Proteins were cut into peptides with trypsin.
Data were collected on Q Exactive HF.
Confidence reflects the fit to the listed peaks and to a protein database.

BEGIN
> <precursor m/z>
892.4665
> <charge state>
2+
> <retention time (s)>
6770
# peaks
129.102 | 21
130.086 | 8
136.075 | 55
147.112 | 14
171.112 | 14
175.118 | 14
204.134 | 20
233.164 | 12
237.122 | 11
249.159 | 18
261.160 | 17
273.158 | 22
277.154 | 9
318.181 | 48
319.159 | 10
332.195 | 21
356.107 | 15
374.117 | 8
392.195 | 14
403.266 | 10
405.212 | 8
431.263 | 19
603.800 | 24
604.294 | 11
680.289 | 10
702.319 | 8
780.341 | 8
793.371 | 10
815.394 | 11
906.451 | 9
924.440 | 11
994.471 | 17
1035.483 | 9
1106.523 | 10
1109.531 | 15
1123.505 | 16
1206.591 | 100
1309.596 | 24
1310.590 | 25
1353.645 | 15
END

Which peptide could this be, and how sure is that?
VAFLFPGQGSQFIGMGK
Reliability: very strong
Next best: n/a

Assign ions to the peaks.
1206.59 (y12), 318.18 (b3), 603.80 (y12²⁺), 332.20 (int AFL), 129.10 (y1-H2O), 204.13 (y2), 431.26 (b4), 261.16 (int FL), 1353.65 (y13), 1109.53 (y11), 392.20 (y4), 171.11 (b2), 147.11 (y1), 233.16 (int FL-CO), 403.27 (a4), 906.45 (y9-H2O), 1035.48 (y10-NH3), 130.09 (y1-NH3)

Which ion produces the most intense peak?
Ion y12 is the peak at m/z 1206.591: the last 12 residues (PGQGSQFIGMGK), charge 1+.

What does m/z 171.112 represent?
At m/z 171.112: b2, corresponding to the first 2 residues (VA), charge 1+.

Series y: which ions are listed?
y1, y2, y4, y11, y12 and y13.

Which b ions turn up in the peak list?
b2, b3 and b4.